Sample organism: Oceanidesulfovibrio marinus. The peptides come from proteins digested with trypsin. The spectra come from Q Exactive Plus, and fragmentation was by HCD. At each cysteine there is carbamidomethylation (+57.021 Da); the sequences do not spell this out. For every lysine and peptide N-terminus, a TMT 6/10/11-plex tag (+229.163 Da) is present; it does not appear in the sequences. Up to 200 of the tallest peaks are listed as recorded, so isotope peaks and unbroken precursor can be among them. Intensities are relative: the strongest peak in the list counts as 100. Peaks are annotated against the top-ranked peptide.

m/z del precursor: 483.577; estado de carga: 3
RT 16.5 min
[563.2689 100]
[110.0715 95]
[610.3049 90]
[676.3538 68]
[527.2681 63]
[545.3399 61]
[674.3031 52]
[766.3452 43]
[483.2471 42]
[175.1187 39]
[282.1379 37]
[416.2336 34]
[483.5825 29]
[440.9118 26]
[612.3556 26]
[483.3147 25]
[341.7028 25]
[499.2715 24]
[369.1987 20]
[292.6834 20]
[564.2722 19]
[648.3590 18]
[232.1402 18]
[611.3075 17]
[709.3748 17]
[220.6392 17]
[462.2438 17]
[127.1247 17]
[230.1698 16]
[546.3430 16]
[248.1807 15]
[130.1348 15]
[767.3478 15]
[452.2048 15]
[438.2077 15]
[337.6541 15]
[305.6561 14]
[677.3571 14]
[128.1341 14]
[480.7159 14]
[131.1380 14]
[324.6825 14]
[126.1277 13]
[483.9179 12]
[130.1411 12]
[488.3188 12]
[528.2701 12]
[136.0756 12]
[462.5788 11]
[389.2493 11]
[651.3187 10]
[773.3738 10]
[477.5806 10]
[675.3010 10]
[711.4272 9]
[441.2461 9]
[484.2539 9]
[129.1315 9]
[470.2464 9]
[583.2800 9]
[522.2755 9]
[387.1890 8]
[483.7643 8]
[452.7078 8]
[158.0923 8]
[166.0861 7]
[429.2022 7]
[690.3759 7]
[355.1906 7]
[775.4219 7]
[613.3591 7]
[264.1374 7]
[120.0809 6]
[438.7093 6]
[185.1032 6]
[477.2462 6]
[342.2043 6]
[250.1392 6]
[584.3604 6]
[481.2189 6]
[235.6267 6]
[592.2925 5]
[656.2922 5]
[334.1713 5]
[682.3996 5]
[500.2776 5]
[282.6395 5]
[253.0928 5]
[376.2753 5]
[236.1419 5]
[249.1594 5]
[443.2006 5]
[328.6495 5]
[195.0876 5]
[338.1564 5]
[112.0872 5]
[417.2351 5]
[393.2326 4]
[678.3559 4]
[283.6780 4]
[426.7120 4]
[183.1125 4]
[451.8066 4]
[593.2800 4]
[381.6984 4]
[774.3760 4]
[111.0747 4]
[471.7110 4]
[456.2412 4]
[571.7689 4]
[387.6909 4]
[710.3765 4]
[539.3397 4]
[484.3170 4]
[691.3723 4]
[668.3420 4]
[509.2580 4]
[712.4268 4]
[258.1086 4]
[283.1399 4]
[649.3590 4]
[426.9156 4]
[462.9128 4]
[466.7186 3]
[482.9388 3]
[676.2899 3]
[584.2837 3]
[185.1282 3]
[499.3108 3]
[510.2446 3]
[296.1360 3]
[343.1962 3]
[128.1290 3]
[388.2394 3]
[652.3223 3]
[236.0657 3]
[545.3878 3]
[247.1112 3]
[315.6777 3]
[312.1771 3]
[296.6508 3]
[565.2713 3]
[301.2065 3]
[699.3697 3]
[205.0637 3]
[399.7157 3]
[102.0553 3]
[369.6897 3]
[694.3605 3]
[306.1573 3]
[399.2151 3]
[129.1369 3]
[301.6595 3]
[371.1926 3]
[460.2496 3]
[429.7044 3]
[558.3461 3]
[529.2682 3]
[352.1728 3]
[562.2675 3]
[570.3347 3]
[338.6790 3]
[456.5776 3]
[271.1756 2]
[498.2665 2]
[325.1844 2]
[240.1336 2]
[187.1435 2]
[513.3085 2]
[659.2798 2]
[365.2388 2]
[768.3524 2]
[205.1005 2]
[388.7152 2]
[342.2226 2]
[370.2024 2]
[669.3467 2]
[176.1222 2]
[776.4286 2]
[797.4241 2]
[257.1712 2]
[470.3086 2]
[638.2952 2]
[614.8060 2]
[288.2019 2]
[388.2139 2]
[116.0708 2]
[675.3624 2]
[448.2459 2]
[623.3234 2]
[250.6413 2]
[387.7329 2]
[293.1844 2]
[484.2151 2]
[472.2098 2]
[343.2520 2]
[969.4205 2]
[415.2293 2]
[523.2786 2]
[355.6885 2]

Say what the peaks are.
| m/z | ion |
|---|---|
| 175.1187 | y1 |
| 232.1402 | y2 |
| 369.1987 | y3 |
| 185.1032 | y3^2+ |
| 470.2464 | y4 |
| 235.6267 | y4^2+ |
| 527.2681 | y5 |
| 264.1374 | y5^2+ |
| 674.3031 | y6 |
| 337.6541 | y6^2+ |
| 773.3738 | y7 |
| 387.1890 | y7^2+ |
| 301.2065 | b1 |
| 416.2336 | b2 |
| 563.2689 | b3 |
| 676.3538 | b4 |
| 775.4219 | b5 |
| 158.0923 | y1-NH3 |
| 352.1728 | y3-NH3 |
| 509.2580 | y5-H2O |
| 510.2446 | y5-NH3 |
| 610.3049 | y6-CH4SO |
| 656.2922 | y6-H2O |
| 305.6561 | y6-CH4SO^2+ |
| 328.6495 | y6-H2O^2+ |
| 709.3748 | y7-CH4SO |
| 355.1906 | y7-CH4SO^2+ |
| 499.2715 | b3-CH4SO |
| 612.3556 | b4-CH4SO |
| 711.4272 | b5-CH4SO |
| 388.2394 | a2 |
| 648.3590 | a4 |
| 462.2438 | precursor-CH4SO^3+ |
| 195.0876 | int(HG) |
| 205.0637 | int(M[+15.9949]G) |
| 247.1112 | int(VM[+15.9949]) |
| 296.1360 | int(GTH) |
| 110.0715 | imm. H |
| 112.0872 | imm. R-NH3 |
| 230.1698 | cleaved tag |
| 126.1277 | reporter ion |
| 127.1247 | reporter ion |
| 128.1290 | reporter ion |
| 128.1341 | reporter ion |
| 129.1315 | reporter ion |
| 129.1369 | reporter ion |
| 130.1348 | reporter ion |
| 130.1411 | reporter ion |
| 131.1380 | reporter ion |
| 111.0747 | imm. H M+1 |
| 176.1222 | y1 M+1 |
| 306.1573 | y6-CH4SO^2+ M+1 |
| 338.1564 | y6^2+ M+1 |
| 355.6885 | y7-CH4SO^2+ M+1 |
| 370.2024 | y3 M+1 |
| 387.6909 | y7^2+ M+1 |
| 417.2351 | b2 M+1 |
| 462.5788 | precursor-CH4SO^3+ M+1 |
| 462.9128 | precursor-CH4SO^3+ M+2 |
| 500.2776 | b3-CH4SO M+1 |
| 528.2701 | y5 M+1 |
| 564.2722 | b3 M+1 |
| 565.2713 | b3 M+2 |
| 611.3075 | y6-CH4SO M+1 |
| 613.3591 | b4-CH4SO M+1 |
| 649.3590 | a4 M+1 |
| 675.3010 | y6 M+1 |
| 677.3571 | b4 M+1 |
| 678.3559 | b4 M+2 |
| 710.3765 | y7-CH4SO M+1 |
| 712.4268 | b5-CH4SO M+1 |
| 774.3760 | y7 M+1 |
| 776.4286 | b5 M+1 |

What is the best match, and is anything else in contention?
* ADM[+15.9949]IVM[+15.9949]GTHGR, probability 99%

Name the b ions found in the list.
b1, b2, b3, b4 and b5.

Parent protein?
Universal stress protein (DQK91_14600, A0A6P1ZEU8), residues 107 to 117.

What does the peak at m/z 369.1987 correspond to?
m/z 369.1987 corresponds to y3, i.e. the last 3 residues (HGR), charge 1+.